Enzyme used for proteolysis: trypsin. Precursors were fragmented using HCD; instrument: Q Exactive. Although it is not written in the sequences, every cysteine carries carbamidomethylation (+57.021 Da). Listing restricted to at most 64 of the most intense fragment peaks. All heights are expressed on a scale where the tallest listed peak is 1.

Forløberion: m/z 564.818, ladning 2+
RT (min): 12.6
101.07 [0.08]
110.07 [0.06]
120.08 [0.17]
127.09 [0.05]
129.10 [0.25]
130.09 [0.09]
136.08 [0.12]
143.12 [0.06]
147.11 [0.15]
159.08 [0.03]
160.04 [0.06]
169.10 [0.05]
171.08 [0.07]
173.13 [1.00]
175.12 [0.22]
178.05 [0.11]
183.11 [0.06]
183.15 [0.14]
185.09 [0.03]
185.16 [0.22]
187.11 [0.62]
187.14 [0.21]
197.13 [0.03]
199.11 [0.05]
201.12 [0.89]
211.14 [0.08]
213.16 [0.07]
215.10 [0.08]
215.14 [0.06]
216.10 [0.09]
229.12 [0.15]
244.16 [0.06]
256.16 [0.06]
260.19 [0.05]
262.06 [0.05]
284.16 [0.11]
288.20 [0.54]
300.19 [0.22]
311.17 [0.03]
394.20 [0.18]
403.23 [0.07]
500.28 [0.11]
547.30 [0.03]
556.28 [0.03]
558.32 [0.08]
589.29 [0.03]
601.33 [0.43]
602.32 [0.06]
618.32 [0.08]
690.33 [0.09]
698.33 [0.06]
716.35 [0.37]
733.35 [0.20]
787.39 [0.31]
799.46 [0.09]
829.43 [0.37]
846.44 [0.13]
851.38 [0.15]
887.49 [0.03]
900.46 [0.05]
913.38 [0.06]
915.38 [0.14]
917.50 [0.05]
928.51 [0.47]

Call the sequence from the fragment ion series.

Taking the precursor at m/z 564.818 with its charge of 2+, we get a neutral mass of 1127.621 Da.

For the y series, read from the C-terminus and start from water plus a proton (19.018):
y1 175.12: +156.10 = R
y2 288.20: +113.08 = L/I
y3 403.23: +115.03 = D
y4 500.28: +97.05 = P
y5 601.33: +101.05 = T
y6 716.35: +115.02 = D
y7 829.43: +113.08 = L/I
y8 928.51: +99.08 = V
Spacing between the final y ion and MH+: 200.12 = a gap consistent with L/I + S, or T + V

Series: b; read from: N-terminus; start: a proton (1.007):
b2 201.12: +200.11 = a gap consistent with L/I + S, or T + V
b3 300.19: +99.07 = V

Together the steps give {200.11}VLDTPDLR, with each open stretch written as its mass. Any L could be I.

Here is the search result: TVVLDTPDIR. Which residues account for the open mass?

TV weighs 200.116, for the gap of 200.11.
The peptide's calculated mass is 1127.619 Da.

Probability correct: 99%
Peak annotations:
ion	m/z
a2+	173.13
y1+	175.12
b2-H2O+	183.11
int. VL-CO	185.16
int. TP	199.11
b2+	201.12
int. VL	213.16
int. LD	229.12
y2+	288.20
b3+	300.19
y3+	403.23
y4+	500.28
y5+	601.33
y6+	716.35
y7+	829.43
y8+	928.51